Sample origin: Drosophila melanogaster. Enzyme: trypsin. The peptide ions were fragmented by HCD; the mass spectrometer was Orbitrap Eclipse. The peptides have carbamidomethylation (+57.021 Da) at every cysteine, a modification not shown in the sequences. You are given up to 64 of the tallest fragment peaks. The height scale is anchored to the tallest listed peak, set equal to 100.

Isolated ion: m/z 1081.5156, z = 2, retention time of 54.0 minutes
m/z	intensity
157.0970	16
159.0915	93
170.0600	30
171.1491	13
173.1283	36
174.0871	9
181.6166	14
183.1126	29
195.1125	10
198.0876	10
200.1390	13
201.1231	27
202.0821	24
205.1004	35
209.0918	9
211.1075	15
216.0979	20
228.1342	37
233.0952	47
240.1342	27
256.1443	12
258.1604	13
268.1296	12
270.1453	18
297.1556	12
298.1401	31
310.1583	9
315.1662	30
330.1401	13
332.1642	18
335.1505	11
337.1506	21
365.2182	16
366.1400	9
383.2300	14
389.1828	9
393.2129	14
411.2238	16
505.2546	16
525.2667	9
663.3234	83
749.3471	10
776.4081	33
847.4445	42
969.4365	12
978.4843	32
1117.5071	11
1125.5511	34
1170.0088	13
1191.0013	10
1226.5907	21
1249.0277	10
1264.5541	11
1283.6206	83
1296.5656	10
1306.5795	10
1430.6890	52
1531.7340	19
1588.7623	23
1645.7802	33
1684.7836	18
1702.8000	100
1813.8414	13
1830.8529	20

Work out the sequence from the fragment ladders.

From precursor m/z 1081.5156 and charge 2+, the neutral mass comes to 2161.017 Da.

Here is the y series, read from the C-terminus and starting from water plus a proton (19.018):
y2 335.1505: +316.1327 = a gap consistent with C(+57.02) + R
y4 505.2546: +170.1041 = a gap consistent with A + V, or G + L/I
y6 663.3234: +158.0688 = a gap consistent with A + S, or G + T
y7 776.4081: +113.0847 = L/I
y8 847.4445: +71.0364 = A
y9 978.4843: +131.0398 = M
y10 1125.5511: +147.0668 = F
y11 1226.5907: +101.0396 = T
y12 1283.6206: +57.0299 = G
y13 1430.6890: +147.0684 = F
y14 1531.7340: +101.0450 = T
y15 1588.7623: +57.0283 = G
y16 1645.7802: +57.0179 = G
y17 1702.8000: +57.0198 = G
y18 1830.8529: +128.0529 = Q
MH+ exceeds the last y ion by 331.17, corresponding to a gap (residues unknown)

Start at 1.007 (a proton) and follow the b series from the N-terminus:
b2 233.0952: +232.0879 = a gap consistent with M + T
b3 332.1642: +99.0690 = V

Reading, N- to C-terminus: <gap 232.0879>VQGGGTFGTFMAL<gap 158.0688><gap 170.1041><gap 316.1327> (unresolved stretches are given as masses). Any L could be I.

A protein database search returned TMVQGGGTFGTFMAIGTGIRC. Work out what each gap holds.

232.0879 Da is TM, whose residues add up to 232.088.
158.0688 Da is GT, whose residues add up to 158.069.
170.1041 Da is GI, whose residues add up to 170.106.
316.1327 Da is RC[Carbamidomethyl], whose residues add up to 316.132.
Calculated mass 2161.012 Da; observed 2161.017 Da.

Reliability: 99%
Peak annotations: 198.09: int GGT-H2O, 200.14: int VQ-CO, 205.10: a2, 216.10: int GGT, 228.13: int VQ, 233.10: b2, 332.16: b3, 335.15: y2, 505.25: y4, 663.32: y6, 776.41: y7, 847.44: y8, 978.48: y9, 1125.55: y10, 1226.59: y11, 1283.62: y12, 1430.69: y13, 1531.73: y14, 1588.76: y15, 1645.78: y16, 1684.78: y17-H2O, 1702.80: y17, 1813.84: y18-NH3, 1830.85: y18